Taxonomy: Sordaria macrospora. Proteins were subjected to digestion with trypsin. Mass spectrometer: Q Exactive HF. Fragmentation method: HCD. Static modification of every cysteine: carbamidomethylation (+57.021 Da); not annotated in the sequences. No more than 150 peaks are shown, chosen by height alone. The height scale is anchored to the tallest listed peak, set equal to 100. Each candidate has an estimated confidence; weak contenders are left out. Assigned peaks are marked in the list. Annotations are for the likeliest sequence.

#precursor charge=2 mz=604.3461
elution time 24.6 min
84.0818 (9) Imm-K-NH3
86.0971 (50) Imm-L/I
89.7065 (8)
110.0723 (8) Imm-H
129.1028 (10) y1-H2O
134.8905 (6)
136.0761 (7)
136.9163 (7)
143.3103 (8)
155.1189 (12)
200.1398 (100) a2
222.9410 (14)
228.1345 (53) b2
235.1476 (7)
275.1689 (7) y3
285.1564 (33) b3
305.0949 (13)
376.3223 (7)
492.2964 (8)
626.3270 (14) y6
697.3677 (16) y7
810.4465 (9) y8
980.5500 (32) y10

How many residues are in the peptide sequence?
12 amino acid residues.

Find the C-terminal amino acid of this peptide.
Lysine, symbol K.

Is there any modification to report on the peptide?
No reportable modification.

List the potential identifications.
- NIGIIAHVDAGK (99%)

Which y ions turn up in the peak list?
y3, y6, y7, y8 and y10.

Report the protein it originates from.
Tr-type G domain-containing protein (SMACR_07367, A0A8S8ZKA0), residues 58 to 69.

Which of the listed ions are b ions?
b2 and b3.

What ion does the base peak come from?
The signal at m/z 200.1398 is annotated a2: the first 2 residues (NI), charge 1+, minus CO.